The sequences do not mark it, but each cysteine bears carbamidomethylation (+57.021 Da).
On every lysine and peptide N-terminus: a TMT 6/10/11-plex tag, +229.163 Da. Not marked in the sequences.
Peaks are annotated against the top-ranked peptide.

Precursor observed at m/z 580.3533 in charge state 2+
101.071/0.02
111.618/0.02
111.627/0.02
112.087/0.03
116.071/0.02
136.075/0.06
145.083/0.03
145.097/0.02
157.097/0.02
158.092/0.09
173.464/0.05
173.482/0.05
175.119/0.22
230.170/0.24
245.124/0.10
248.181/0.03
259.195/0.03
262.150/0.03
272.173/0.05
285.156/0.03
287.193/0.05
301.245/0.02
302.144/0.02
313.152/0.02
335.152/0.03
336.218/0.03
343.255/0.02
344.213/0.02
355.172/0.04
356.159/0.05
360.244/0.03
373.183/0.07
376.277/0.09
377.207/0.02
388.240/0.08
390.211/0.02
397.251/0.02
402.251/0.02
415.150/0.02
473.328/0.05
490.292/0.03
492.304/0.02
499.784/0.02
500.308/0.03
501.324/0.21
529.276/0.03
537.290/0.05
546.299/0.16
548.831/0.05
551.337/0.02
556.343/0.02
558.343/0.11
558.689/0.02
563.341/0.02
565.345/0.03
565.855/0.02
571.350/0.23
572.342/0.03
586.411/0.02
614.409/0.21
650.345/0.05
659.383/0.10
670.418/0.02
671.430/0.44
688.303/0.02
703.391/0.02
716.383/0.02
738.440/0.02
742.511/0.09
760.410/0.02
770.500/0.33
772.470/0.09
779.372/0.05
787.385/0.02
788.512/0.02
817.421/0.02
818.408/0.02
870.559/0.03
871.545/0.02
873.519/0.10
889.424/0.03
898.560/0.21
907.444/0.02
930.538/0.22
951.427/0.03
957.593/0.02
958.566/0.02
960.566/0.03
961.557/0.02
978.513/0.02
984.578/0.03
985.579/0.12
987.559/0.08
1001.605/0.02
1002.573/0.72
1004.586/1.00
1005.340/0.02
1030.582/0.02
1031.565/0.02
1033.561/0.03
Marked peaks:
m/z 175.119: y1 +R
m/z 262.150: y2 +S
m/z 390.211: y3 +Q
m/z 546.299: y5 +GV
m/z 659.383: y6 +I
m/z 772.470: y7 +L
m/z 873.519: y8 +T
m/z 287.193: b1 +G
m/z 388.240: b2 +T
m/z 501.324: b3 +L
m/z 614.409: b4 +I
m/z 671.430: b5 +G
m/z 770.500: b6 +V
m/z 898.560: b7 +Q
m/z 985.579: b8 +S
m/z 158.092: y1-NH3
m/z 245.124: y2-NH3
m/z 373.183: y3-NH3
m/z 529.276: y5-NH3
m/z 259.195: a1
m/z 360.244: a2
m/z 473.328: a3
m/z 586.411: a4
m/z 870.559: a7
m/z 957.593: a8
m/z 571.350: parent-H2O++
m/z 157.097: GV internal
m/z 285.156: GVQ internal
m/z 101.071: immonium Q
m/z 112.087: immonium R-NH3
m/z 230.170: tag ion
Peptide call: GTLIGVQSR
Conf.: near certain
Chemical formula: C47[13C]4H91N14[15N]O15
Calculated mass: 1158.6924 Da
Cleavages seen: 8 of 8
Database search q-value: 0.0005
Protein match: Uncharacterized protein (CHLRE_02g095125v5, A0A2K3E1T9)
Protein positions: 230-238

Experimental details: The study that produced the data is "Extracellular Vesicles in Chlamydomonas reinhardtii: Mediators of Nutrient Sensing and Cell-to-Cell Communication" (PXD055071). Source species: Chlamydomonas reinhardtii. The sample: material: extracellular vesicles from culture medium. Protein cleavage by trypsin. Peptides were fragmented with HCD and the spectra were recorded on Orbitrap Fusion.